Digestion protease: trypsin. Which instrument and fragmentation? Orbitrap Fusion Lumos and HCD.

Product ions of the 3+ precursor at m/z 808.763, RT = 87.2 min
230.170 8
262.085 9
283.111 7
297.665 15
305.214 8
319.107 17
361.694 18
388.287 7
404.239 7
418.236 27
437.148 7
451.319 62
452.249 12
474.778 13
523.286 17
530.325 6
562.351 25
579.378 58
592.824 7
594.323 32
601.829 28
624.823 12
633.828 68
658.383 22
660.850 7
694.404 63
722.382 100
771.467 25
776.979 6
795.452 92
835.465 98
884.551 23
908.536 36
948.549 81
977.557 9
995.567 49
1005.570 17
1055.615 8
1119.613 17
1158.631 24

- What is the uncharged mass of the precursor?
  Mass (neutral) 2423.267 Da, computed as (m/z − 1.00728) × 3.

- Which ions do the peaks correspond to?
  y1 451.319, y2 579.378, y3 694.404, y4 795.452, y5 908.536, y6 995.567, y7 1158.631, b1 452.249, b2 523.286, b3 594.323, b4 722.382, b5 835.465, b6 948.549, b7 1005.570, b8 1119.613, y2-NH3 562.351, y6-H2O 977.557, b3-CH4SO 530.325, b4-CH4SO 658.383, b5-CH4SO 771.467, b6-CH4SO 884.551, b8-CH4SO 1055.615, int(NM[Oxidation]) 262.085, int(GNM[Oxidation]) 319.107, whole tag 305.214

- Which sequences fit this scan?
  [TMTpro]-M[Oxidation]AAQIIGNM[Oxidation]YSLTDQK[TMTpro]
Certainty: 99%

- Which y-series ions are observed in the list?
  y1, y2, y3, y4, y5, y6 and y7.

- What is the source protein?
  Stalled ribosome sensor GCN1 (GCN1, Q92616), residues 1634 to 1649.